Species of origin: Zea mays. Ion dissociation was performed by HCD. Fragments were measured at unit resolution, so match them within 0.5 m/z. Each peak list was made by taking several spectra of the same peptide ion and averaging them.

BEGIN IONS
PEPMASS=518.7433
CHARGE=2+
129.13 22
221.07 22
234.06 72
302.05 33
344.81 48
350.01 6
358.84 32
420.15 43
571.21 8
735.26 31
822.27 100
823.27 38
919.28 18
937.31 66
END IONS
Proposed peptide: VDSVSEADSK
Probability: 99%
PTMs: none
Elemental formula: C41H69N11O20
Calculated monoisotopic mass: 1035.4720 Da
Bond coverage: 5 of 9
Peak labels: 234.06 is y2; 420.15 is y4; 735.26 is y7; 822.27 is y8; 937.31 is y9; 302.05 is b3; 129.13 is y1-H2O; 919.28 is y9-H2O; 823.27 is y8 M+1